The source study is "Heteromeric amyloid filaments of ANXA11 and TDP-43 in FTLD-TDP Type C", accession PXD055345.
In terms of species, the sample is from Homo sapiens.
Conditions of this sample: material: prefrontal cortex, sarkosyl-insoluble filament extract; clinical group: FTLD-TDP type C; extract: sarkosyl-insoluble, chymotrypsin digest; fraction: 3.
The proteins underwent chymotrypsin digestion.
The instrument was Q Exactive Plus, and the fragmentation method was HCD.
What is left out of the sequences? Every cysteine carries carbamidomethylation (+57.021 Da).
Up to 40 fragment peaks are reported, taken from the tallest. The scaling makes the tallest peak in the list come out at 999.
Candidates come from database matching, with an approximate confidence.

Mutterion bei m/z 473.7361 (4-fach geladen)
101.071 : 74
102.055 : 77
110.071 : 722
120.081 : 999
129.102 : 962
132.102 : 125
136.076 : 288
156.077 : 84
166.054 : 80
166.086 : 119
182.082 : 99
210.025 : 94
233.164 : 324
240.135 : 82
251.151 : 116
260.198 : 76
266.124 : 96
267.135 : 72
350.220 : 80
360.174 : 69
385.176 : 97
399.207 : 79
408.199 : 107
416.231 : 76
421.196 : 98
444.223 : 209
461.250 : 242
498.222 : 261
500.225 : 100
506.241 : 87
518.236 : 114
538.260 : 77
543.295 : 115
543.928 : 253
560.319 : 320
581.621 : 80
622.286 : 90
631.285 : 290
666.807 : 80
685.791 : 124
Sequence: KGFQVAPEHHNDHKTF
How sure: strong
Modifications: none
Elemental formula: C85H122N26O24
Share of listed intensity explained: 48%
From protein: Cytoplasmic aconitate hydratase (ACO1, P21399)
Protein's organism: Homo sapiens
Measured neutral mass: 1890.915 Da
Order not shown by the fragments: K1-Q4, P7-E8, H9-K14
Explained peaks: {"101.07": "imm. Q", "102.06": "imm. E", "110.07": "imm. H", "120.08": "imm. F", "166.09": "y1", "267.14": "y2", "421.20": "y10³⁺", "444.22": "b4-NH3", "461.25": "b4", "518.24": "y8²⁺", "543.30": "b5-NH3", "560.32": "b5", "622.29": "y10-H2O²⁺", "631.29": "y10²⁺", "666.81": "y11²⁺"}